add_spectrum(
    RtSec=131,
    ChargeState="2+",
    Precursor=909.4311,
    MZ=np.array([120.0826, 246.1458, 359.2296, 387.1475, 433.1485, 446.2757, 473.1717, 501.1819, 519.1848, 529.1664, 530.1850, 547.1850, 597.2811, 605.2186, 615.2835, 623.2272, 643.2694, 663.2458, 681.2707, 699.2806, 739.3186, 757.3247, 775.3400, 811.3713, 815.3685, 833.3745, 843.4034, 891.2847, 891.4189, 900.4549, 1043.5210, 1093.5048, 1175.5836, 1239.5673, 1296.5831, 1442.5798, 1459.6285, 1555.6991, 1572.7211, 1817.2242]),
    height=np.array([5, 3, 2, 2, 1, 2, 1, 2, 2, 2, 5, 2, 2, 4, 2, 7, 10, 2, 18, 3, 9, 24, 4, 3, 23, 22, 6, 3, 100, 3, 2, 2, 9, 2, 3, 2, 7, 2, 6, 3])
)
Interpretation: NNDGELPEQLEGYLIN, probability 90%
Molecular formula: C78H120N20O30
Bond coverage: 5 of 15
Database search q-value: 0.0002
Measured neutral mass: 1816.848 Da
Peptide ends: one end was not made by the enzyme
Residues whose order the peaks leave open: N1-E5, P7-G12, I15-N16
Fragment ions: 246.1458 -> y2 | 359.2296 -> y3 | 530.1850 -> b5 | 643.2694 -> b6 | 1175.5836 -> y10 | 1296.5831 -> b12 | 1459.6285 -> b13 | 1555.6991 -> b14-NH3 | 1572.7211 -> b14

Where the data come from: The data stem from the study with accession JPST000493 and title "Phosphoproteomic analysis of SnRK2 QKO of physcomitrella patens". Recorded for this sample: organism: Physcomitrella patens. The digestion used trypsin. The measurements were made on TripleTOF 5600.